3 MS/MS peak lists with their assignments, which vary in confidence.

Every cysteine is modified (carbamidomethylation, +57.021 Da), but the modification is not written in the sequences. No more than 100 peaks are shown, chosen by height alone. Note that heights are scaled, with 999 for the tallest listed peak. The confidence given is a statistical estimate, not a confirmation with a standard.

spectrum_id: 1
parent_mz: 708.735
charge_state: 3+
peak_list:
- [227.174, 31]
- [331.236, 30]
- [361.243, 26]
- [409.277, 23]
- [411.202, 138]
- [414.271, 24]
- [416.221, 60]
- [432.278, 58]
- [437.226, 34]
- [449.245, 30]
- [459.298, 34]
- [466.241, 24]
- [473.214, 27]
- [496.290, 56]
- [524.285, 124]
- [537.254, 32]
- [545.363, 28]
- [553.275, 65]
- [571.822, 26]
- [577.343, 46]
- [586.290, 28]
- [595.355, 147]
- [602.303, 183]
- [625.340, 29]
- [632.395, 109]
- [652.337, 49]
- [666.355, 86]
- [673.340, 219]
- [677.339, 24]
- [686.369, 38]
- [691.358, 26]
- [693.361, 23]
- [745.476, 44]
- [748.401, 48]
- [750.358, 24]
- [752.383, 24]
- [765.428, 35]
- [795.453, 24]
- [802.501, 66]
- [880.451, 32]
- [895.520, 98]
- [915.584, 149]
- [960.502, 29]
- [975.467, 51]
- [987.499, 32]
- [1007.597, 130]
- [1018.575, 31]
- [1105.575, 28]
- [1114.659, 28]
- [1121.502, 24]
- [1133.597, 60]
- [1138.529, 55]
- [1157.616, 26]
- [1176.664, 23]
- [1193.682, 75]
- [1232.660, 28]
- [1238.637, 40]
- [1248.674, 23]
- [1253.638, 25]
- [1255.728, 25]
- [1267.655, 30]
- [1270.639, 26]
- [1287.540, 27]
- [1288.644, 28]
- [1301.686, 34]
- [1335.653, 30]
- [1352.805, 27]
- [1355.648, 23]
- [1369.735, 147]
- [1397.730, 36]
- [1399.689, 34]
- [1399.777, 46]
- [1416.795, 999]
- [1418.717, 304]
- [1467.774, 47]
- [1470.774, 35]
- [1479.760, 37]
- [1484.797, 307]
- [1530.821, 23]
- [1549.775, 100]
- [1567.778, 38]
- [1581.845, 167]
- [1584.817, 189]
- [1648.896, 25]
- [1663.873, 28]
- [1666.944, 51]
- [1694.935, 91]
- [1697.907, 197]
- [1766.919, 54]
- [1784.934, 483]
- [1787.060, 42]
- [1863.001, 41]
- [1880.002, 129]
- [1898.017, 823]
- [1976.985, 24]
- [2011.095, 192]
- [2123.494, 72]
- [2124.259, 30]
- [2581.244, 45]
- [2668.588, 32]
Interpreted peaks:
227.17: b2
331.24: y3
409.28: b4-H2O
414.27: y4-H2O
432.28: y4
466.24: int(LSQH)
496.29: b9++
545.36: y5
632.40: y6
745.48: y7
802.50: y8
1018.58: y10
1133.60: y11
1232.66: y12
1369.74: y13
1479.76: y14-H2O
1567.78: y15-NH3
1584.82: y15
1697.91: y16
1766.92: y17-H2O
1784.93: y17
1880.00: y18-H2O
1898.02: y18
2011.10: y19
Top hit: LLLSLSQHVDESGLSLTLAK
Posterior probability: 0.99

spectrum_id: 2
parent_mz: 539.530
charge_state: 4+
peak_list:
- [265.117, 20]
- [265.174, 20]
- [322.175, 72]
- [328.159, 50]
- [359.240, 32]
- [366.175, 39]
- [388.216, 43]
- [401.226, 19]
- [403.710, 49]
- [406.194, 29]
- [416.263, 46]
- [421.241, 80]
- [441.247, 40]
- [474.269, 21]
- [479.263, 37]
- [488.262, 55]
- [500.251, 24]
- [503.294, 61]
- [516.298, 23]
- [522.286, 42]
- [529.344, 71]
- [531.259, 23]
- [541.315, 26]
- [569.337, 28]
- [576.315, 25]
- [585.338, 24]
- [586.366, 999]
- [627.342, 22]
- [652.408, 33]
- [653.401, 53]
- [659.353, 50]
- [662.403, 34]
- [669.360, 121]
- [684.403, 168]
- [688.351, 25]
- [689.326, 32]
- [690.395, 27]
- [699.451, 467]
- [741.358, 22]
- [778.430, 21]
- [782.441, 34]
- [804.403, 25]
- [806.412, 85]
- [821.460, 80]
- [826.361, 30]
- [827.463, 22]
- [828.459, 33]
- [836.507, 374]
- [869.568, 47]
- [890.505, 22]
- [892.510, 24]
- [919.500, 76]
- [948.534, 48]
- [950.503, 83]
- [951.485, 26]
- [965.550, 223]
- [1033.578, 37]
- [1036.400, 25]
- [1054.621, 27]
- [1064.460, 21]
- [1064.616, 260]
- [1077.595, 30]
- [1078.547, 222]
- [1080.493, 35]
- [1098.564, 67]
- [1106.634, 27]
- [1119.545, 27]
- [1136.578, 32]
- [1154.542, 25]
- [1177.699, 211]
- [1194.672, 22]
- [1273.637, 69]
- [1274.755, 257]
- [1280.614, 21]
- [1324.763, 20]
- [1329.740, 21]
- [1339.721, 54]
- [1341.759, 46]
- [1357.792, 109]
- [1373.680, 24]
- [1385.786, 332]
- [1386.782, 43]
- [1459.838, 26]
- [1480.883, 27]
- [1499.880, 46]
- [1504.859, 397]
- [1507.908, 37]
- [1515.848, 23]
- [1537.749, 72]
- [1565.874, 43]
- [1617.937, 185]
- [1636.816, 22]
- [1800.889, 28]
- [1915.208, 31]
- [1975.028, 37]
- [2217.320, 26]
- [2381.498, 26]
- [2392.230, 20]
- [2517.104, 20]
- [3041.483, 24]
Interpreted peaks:
359.24: y3
474.27: y4
569.34: y5-H2O
684.40: y6
821.46: y7
950.50: y8
1119.55: y9-NH3
1136.58: y9
1273.64: y10
1537.75: y12
1636.82: y13
Top hit: LLEYVYTHWEHPLDALR
Posterior probability: 0.90

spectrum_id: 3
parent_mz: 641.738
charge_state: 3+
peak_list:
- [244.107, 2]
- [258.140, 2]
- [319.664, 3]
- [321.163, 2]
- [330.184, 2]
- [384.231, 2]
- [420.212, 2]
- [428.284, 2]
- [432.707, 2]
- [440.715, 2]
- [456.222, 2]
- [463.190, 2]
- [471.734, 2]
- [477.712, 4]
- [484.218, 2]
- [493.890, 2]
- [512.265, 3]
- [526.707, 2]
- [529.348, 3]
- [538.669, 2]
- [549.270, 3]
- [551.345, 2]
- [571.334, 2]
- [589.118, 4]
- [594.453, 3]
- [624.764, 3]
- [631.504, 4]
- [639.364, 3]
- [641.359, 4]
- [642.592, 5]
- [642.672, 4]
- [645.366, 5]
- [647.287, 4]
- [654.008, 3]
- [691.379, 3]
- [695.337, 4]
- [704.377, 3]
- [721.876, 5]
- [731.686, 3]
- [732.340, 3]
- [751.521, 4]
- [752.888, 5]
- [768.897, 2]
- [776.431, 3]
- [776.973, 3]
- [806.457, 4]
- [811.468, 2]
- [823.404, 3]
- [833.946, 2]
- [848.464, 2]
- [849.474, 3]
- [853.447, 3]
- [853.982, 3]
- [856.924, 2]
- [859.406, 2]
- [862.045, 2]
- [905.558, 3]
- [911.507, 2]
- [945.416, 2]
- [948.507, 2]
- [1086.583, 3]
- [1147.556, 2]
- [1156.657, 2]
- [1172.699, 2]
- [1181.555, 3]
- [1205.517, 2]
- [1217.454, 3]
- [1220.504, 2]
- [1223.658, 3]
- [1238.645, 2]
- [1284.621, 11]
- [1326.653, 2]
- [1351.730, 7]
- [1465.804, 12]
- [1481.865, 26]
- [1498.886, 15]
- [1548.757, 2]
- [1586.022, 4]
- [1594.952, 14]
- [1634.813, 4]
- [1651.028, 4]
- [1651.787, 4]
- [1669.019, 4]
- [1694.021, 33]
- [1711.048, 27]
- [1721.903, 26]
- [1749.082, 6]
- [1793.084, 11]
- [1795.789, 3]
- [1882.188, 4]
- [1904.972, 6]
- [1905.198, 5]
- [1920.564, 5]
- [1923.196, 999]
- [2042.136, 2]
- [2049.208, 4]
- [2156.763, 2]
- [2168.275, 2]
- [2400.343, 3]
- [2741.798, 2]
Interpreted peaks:
751.52: b7
806.46: y6
905.56: y15++
1172.70: y9
1481.87: y12-NH3
1498.89: y12
1586.02: b14
1594.95: y13-NH3
1694.02: y14-NH3
1711.05: y14
1749.08: b15
1793.08: y15-NH3
1923.20: precursor
Top hit: LVVLGIRPIRLQVQYR
Posterior probability: 0.60
Also possible: anything else (0.40)

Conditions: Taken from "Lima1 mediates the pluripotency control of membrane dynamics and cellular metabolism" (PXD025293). The sample is from Mus musculus. Proximity-biotinylated lysates (1 mg) digested with LysC/trypsin; biotinylated peptides enriched with anti-biotin antibody beads; C18 Stage tips; nanoElute C18 90 min gradient; timsTOF Pro positive mode PASEF. Proteins were digested with trypsin. Instrument for these spectra: timsTOF Pro. Fragments with a clear isotope pattern were recalculated as singly charged ions.